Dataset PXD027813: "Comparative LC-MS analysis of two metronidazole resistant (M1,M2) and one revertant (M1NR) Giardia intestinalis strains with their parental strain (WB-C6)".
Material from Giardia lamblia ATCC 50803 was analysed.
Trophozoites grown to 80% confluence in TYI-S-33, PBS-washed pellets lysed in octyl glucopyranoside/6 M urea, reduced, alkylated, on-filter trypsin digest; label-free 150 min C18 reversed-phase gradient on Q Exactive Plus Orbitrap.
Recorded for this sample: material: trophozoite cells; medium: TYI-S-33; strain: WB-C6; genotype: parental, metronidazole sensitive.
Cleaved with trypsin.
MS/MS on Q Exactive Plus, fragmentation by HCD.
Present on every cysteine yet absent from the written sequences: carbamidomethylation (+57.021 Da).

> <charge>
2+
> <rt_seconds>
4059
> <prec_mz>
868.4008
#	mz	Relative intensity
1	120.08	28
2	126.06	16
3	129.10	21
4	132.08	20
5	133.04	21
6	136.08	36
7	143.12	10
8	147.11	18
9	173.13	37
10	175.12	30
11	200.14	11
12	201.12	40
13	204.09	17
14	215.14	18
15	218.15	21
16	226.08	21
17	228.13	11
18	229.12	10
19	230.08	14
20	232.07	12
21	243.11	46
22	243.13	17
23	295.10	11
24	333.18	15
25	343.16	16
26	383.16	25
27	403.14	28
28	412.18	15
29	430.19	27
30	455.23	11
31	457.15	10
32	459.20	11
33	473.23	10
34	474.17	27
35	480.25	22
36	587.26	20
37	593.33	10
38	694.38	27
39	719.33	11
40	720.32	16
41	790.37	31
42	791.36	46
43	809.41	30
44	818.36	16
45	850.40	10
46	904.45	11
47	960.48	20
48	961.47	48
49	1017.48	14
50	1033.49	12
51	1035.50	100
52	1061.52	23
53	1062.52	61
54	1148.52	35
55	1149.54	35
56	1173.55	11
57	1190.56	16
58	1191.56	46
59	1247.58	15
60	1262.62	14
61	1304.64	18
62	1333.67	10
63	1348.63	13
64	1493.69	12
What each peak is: y1 +K (147.11); y2 +A (218.15); y3 +D (333.18); y4 +F (480.25); y5 +I (593.33); y6 +T (694.38); y7 +N[Deamidated] (809.41); y9 +PE (1035.50); y10 +N (1149.54); y11 +L (1262.62); y12 +A (1333.67); y13 +C (1493.69); b2 +NQ (243.11); b3 +C (403.14); b4 +A (474.17); b5 +L (587.26); y1-H2O (129.10); y2-H2O (200.14); y2-NH3 (201.12); y9-H2O (1017.48); b2-NH3 (226.08); b4-NH3 (457.15); int(CALN) (459.20); imm F (120.08); imm C(cam) (133.04)
Proposed sequence: NQCALNPEN[Deamidated]TIFDAK
Certainty: 99%
Modified residues: deamidation on N9
Calculated mass: 1734.7883 Da
Cleavages seen: 12 of 14
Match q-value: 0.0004
From protein: Cytosolic heat shock protein 70 (GL50803_0088765, A8BCR6)
Protein positions: 57-71
Species: Giardia intestinalis
Neutral mass: 1734.787 Da
Order not shown by the fragments: N1-Q2, P7-E8